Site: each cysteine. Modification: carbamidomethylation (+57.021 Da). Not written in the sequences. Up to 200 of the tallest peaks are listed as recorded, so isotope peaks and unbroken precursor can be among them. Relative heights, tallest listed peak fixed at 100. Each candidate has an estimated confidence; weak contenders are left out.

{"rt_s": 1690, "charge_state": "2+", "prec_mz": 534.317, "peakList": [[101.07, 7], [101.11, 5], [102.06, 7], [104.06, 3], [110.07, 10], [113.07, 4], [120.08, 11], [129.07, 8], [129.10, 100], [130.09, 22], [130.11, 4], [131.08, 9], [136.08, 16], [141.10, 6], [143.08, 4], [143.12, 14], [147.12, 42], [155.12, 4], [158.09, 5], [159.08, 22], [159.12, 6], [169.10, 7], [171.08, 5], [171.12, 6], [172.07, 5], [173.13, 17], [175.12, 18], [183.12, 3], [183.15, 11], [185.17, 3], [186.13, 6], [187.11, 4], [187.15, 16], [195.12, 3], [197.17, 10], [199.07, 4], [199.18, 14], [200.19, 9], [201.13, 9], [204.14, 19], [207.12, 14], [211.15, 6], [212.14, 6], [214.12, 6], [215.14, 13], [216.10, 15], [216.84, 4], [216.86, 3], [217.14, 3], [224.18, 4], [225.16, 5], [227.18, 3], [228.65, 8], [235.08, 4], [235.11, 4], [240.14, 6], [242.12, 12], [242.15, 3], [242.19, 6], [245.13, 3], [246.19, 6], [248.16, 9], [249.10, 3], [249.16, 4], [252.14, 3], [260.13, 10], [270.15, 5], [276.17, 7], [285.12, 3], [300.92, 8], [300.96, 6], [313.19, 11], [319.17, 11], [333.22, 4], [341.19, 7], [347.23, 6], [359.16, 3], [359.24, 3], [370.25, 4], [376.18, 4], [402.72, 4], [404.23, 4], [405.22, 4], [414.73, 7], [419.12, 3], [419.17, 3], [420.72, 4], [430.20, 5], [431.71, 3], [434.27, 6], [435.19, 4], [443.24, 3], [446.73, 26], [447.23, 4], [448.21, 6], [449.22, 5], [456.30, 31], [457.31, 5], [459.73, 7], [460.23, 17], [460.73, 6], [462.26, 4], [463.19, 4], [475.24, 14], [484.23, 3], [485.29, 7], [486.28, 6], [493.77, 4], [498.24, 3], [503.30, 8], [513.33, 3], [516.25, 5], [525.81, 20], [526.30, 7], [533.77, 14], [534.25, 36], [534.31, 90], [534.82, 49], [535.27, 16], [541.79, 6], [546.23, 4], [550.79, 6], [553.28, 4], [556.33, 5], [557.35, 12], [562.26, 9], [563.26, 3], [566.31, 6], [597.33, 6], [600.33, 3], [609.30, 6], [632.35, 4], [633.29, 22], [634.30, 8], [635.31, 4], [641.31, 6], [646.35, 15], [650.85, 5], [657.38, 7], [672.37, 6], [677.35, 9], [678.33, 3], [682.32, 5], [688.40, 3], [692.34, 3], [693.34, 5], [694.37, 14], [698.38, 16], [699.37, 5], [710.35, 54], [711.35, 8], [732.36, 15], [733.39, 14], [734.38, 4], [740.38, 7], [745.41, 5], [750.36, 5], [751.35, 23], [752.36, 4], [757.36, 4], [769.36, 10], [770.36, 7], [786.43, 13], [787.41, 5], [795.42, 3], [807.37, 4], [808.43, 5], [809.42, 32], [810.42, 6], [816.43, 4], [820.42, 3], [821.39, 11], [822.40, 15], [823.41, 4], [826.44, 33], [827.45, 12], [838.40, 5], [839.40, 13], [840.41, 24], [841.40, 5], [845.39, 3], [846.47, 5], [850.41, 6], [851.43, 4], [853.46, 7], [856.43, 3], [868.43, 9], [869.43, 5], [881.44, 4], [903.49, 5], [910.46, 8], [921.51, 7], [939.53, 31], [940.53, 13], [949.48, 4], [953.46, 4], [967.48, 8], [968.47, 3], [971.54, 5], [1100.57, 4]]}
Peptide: KLQTYTSVK
P(correct): 90%
Could also be: nothing close
Modifications: none
Calculated monoisotopic mass: 1066.6023 Da
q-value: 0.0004
Organism: Brochothrix thermosphacta
Measured neutral mass: 1066.619 Da
Peak assignments: 101.07 [Imm-Q] | 101.11 [a1] | 129.10 [y1-H2O] | 130.09 [y1-NH3] | 130.11 [y1-H2O isotope] | 136.08 [Imm-Y] | 147.12 [y1] | 224.18 [b2-H2O] | 225.16 [b2-NH3] | 242.19 [b2] | 246.19 [y2] | 333.22 [y3] | 370.25 [b3] | 402.72 [b7-H2O++] | 434.27 [y4] | 534.31 [precursor++] | 534.82 [precursor++ isotope] | 597.33 [y5] | 698.38 [y6] | 808.43 [y7-H2O] | 809.42 [y7-NH3] | 810.42 [y7-NH3 isotope] | 826.44 [y7] | 827.45 [y7 isotope] | 939.53 [y8] | 940.53 [y8 isotope]
Probable co-eluting peptide: TGTVTM(ox)DVTK, charge 2, m/z 534.77; its peaks: 159.08 [b2] | 248.16 [y2] | 260.13 [b3] | 347.23 [y3] | 462.26 [y4] | 609.30 [y5] | 710.35 [y6] | 910.46 [y8]

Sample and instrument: Recorded for this sample: material: bacterial cells; medium: meat simulation medium; time: exponential growth phase. Proteolytic enzyme: trypsin. MS instrument: Q Exactive HF-X | fragmentation: HCD.